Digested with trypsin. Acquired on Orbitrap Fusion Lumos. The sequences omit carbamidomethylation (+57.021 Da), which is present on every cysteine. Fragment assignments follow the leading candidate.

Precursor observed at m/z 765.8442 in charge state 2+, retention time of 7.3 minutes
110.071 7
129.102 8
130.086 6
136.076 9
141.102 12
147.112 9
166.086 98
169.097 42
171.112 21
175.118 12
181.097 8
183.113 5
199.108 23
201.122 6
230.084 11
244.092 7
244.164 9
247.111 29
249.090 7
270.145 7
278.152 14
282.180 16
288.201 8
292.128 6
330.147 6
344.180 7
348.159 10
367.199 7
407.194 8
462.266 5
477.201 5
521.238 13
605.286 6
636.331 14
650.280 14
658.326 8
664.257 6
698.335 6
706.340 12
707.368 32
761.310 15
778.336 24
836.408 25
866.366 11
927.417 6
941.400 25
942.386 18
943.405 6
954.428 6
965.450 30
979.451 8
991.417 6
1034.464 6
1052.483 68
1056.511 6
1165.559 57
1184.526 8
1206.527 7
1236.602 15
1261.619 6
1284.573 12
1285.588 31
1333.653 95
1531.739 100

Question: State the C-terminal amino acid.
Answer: That is lysine (K).

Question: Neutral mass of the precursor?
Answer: From (m/z − 1.00728) × 2 we get 1529.674 Da.

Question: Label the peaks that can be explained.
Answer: {"147.11": "y1", "278.15": "y2", "407.19": "y3", "521.24": "y4", "650.28": "y5", "778.34": "y6", "941.40": "y7", "1284.57": "y10", "247.11": "b2", "348.16": "b3", "477.20": "b4", "129.10": "y1-18", "130.09": "y1-17", "761.31": "y6-17", "183.11": "b2-64", "330.15": "b3-18", "136.08": "immonium Y"}

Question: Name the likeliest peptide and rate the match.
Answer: VM[+15.9949]TELYQENEMK
Probability correct: 99%
Other possibilities: none close

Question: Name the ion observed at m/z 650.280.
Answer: m/z 650.280 represents y5, namely the last 5 residues (ENEMK), charge 1+.

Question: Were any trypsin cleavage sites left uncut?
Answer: There are none.